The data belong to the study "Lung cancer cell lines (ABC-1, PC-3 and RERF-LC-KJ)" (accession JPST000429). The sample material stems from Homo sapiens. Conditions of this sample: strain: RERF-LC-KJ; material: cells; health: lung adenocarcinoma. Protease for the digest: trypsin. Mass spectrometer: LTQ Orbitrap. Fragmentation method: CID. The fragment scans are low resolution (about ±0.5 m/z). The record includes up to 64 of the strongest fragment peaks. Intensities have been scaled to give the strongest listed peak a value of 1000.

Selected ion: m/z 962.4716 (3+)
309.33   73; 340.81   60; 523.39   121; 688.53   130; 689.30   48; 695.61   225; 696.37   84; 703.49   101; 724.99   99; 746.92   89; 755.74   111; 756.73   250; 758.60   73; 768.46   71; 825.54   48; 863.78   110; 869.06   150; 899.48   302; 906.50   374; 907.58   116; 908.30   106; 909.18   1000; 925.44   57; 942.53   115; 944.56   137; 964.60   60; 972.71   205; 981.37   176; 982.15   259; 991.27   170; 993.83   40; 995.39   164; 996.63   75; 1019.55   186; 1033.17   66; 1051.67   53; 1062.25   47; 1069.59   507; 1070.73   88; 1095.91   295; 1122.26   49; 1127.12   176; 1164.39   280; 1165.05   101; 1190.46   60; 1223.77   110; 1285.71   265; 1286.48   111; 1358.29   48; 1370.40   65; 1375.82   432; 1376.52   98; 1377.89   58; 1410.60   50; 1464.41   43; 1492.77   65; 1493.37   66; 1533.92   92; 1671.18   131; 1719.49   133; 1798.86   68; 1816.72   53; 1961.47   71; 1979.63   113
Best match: RAPVQDTEATPGEGTPDGSLPNPGPEPAK [0.90]
Chemical formula: C122H193N35O46
Calculated monoisotopic mass: 2884.3839 Da
Bonds covered: 10 of 28
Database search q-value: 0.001
From protein: Class A basic helix-loop-helix protein 15 (BHLHA15, Q7RTS1)
Observed mass: 2884.393 Da
Matched peaks: 523.39 y_5-H2O, 688.53 y_14++, 695.61 y_7, 746.92 b_15-H2O++, 755.74 b_15++, 758.60 y_16-H2O++, 768.46 b_7, 906.50 y_9, 907.58 y_9 M+1, 909.18 y_19++, 995.39 y_21++, 1019.55 y_10, 1051.67 b_10-H2O, 1069.59 b_10, 1070.73 b_10 M+1, 1095.91 b_22++, 1223.77 b_12, 1370.40 b_28++, 1375.82 y_14, 1492.77 b_15-H2O, 1533.92 y_16, 1798.86 y_19-H2O, 1816.72 y_19